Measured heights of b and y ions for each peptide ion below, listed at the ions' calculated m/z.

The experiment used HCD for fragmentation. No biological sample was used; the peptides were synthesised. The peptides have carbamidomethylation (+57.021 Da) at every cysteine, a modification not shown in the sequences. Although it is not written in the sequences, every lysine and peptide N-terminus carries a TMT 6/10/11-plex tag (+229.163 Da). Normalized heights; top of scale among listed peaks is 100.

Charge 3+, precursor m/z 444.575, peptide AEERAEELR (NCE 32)
175.119;54 y1
288.203;100 y2
301.207;18 b1
358.200;23 b4(2+)
387.217;22 y6(2+)
393.719;4 b5(2+)
417.246;18 y3
430.250;83 b2
451.738;86 y7(2+)
458.240;30 b6(2+)
516.259;3 y8(2+)
522.762;99 b7(2+)
546.288;21 y4
559.292;21 b3
579.304;27 b8(2+)
617.325;38 y5

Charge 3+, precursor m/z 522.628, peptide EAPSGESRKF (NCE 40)
166.086;4 y1
340.226;3 y3(2+)
359.213;60 b1
383.742;100 y4(2+)
430.250;90 b2
448.264;3 y5(2+)
520.290;4 y7(2+)
522.270;12 b8(2+)
527.303;5 b3
568.817;25 y8(2+)
604.335;37 y9(2+)
614.335;18 b4
671.356;32 b5
800.399;30 b6
887.431;7 b7
1039.573;3 y7
1136.626;3 y8

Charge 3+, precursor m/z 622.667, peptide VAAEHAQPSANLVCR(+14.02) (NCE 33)
189.135;6 y1
329.239;2 b1
349.165;3 y2
369.211;100 b5(2+)
400.276;3 b2
404.729;64 b6(2+)
448.234;5 y3
465.745;21 y8(2+)
468.759;74 b7(2+)
471.313;6 b3
560.801;2 b9(2+)
561.318;5 y4
596.320;2 b10(2+)
600.355;56 b4
633.822;2 y11(2+)
653.341;4 b11(2+)
675.361;7 y5
709.883;4 b12(2+)
737.414;13 b5
746.398;7 y6
759.417;1 b13(2+)
808.451;12 b6
833.430;12 y7
930.483;96 y8
936.510;7 b7
1058.541;11 y9
1129.578;7 y10

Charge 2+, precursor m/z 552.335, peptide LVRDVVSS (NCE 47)
106.050;8 y1
193.082;16 y2
343.254;36 b1
357.229;100 b4(2+)
406.763;10 b5(2+)
442.323;33 b2
456.297;4 b6(2+)
499.813;4 b7(2+)
598.424;1 b3
662.347;2 y6
713.451;7 b4
761.415;4 y7
812.519;4 b5